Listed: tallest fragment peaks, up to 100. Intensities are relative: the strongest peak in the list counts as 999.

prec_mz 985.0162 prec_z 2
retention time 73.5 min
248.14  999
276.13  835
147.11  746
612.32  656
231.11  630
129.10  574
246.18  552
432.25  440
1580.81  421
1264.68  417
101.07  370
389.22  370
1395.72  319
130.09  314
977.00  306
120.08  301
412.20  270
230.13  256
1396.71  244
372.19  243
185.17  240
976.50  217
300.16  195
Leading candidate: QFLGQMTQLNQLLGEVK and a sodium ion in place of a proton (+21.982 Da), position not fixed by the fragments - 0.40
Precursor neutral mass: 1968.018 Da
Peak labels:
| m/z | ion |
|---|---|
| 248.14 | a_2 |
| 276.13 | b_2 |
| 147.11 | y_1 |
| 129.10 | y_1-H2O |
| 246.18 | y_2 |
| 1580.81 | y_14 |
| 1264.68 | y_11 |
| 101.07 | a_1 |
| 389.22 | b_3 |
| 1395.72 | y_12 |
| 130.09 | y_1-NH3 |
| 977.00 | prec-NH3++ M+1 |
| 120.08 | immonium F |
| 372.19 | b_3-NH3 |
| 976.50 | prec-NH3++ |

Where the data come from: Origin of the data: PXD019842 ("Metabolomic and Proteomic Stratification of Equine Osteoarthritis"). The sample was taken from Equus caballus. Conditions of this sample: material: synovial fluid; extract: ProteoMiner depleted. Protease for the digest: trypsin. Run on Q Exactive.